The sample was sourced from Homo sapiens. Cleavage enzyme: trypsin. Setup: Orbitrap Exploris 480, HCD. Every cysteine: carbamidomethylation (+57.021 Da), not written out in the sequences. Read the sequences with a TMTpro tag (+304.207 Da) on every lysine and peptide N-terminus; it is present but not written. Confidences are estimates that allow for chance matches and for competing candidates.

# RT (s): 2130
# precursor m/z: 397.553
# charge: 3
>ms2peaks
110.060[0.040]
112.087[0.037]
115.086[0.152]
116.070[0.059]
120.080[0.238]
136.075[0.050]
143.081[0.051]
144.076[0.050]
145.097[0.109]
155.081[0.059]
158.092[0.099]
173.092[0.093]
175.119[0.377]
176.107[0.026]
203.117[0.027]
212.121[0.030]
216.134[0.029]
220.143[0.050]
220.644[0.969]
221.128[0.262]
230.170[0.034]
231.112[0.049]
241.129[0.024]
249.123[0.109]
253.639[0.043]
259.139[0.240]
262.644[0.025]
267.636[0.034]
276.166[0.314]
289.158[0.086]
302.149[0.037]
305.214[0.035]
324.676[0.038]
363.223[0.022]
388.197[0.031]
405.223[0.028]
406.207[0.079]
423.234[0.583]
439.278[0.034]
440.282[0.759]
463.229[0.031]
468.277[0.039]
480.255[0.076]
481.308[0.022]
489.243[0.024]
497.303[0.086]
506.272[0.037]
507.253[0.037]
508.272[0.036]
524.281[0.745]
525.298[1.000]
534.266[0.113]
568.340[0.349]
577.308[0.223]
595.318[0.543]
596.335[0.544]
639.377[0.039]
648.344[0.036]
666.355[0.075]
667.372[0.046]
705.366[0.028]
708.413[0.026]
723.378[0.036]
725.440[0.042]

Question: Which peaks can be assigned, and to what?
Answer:
y1: 175.119
y2: 276.166
y3: 423.234
y3++: 212.121
y4: 524.281
y4++: 262.644
y5: 595.318
y6: 666.355
y7: 723.378
b1: 468.277
b2: 525.298
b3: 596.335
b4: 667.372
y1-NH3: 158.092
y2-NH3: 259.139
y3-H2O: 405.223
y3-NH3: 406.207
y3-H2O++: 203.117
y4-H2O: 506.272
y4-NH3: 507.253
y4-H2O++: 253.639
y5-H2O: 577.308
y5-H2O++: 289.158
y6-H2O: 648.344
y6-H2O++: 324.676
y7-H2O: 705.366
a1: 440.282
a2: 497.303
a3: 568.340
a4: 639.377
int AA-CO: 115.086
int AA: 143.081
int AT-CO: 145.097
int AT-H2O: 155.081
int AT: 173.092
int TF-CO: 221.128
int TF-H2O: 231.112
int TF: 249.123
imm R-NH3: 112.087
imm F: 120.080
imm Y: 136.075
whole tag: 305.214

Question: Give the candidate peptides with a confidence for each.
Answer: YGAATFTR (high, 99%)

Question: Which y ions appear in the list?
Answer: y1, y2, y3, y4, y5, y6 and y7.

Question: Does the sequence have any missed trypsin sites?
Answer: There are none.

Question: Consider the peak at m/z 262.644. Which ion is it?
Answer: Peak at m/z 262.644, assigned y4++: the last 4 residues (TFTR), charge 2+.